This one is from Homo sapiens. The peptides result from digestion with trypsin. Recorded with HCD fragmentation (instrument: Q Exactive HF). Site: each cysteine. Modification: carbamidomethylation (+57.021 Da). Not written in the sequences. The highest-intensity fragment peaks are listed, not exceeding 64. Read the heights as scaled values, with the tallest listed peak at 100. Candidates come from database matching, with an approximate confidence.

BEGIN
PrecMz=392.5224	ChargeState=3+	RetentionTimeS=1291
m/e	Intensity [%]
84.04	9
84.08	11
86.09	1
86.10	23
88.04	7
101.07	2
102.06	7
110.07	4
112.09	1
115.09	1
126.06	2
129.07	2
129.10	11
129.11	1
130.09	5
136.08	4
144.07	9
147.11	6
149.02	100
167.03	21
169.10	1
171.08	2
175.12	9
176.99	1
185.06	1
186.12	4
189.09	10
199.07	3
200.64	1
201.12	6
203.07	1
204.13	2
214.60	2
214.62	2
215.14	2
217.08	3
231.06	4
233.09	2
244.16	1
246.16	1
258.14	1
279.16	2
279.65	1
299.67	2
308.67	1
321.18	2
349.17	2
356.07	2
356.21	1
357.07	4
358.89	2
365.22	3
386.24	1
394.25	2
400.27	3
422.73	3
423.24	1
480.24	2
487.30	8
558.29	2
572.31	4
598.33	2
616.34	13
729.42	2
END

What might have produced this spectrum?
DTDDIESPKR
Confidence: firm

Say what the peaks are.
84.04 [imm E-H2O] | 84.08 [imm K-NH3] | 86.10 [imm L/I] | 88.04 [a1] | 102.06 [imm E] | 112.09 [imm R-NH3] | 129.11 [imm R] | 175.12 [y1] | 189.09 [a2] | 199.07 [b2-H2O] | 200.64 [y3²⁺] | 217.08 [b2] | 244.16 [y4²⁺] | 299.67 [y5-H2O²⁺] | 308.67 [y5²⁺] | 356.21 [y6-H2O²⁺] | 365.22 [y6²⁺] | 400.27 [y3] | 422.73 [y7²⁺] | 480.24 [y8²⁺] | 487.30 [y4] | 598.33 [y5-H2O] | 616.34 [y5] | 729.42 [y6]

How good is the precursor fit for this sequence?
The expected m/z is 392.5228, making the error -1.0 ppm.